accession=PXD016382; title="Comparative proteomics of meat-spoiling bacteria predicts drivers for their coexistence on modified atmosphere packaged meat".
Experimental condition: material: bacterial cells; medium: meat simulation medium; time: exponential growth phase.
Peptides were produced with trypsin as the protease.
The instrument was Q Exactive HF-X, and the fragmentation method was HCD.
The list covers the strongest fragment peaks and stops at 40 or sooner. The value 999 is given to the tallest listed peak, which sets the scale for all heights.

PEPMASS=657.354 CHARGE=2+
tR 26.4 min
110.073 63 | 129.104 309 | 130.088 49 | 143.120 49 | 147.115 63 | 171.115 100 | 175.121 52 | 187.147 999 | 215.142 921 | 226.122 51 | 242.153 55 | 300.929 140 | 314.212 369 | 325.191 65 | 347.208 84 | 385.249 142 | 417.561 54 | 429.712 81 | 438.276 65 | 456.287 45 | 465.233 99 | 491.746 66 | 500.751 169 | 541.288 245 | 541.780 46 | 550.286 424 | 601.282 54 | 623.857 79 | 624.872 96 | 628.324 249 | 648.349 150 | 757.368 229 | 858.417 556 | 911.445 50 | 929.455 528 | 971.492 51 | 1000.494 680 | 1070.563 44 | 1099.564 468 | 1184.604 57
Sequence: TIVAATESGHTAR (0.99)
Mods: none
Share of listed intensity explained: 86%
Bonds covered: 9 of 12
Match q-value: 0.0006
Observed mass: 1312.693 Da
Specificity: one end was not made by the enzyme
Marked peaks:
| m/z | ion |
|---|---|
| 187.147 | a2 |
| 215.142 | b2 |
| 1000.494 | y10 |
| 858.417 | y8 |
| 929.455 | y9 |
| 1099.564 | y11 |
| 550.286 | y11++ |
| 314.212 | b3 |
| 628.324 | y6 |
| 541.288 | y5 |
| 757.368 | y7 |
| 500.751 | y10++ |
| 648.349 | precursor-H2O++ |
| 385.249 | b4 |
| 171.115 | VA internal |
| 465.233 | y9++ |
| 347.208 | y3 |
| 429.712 | y8++ |
| 491.746 | y10-H2O++ |
| 438.276 | b5-H2O |
| 110.073 | imm H |
| 242.153 | VAA internal |
| 175.121 | y1 |
| 911.445 | y9-H2O |
| 143.120 | VA-CO internal |
| 456.287 | b5 |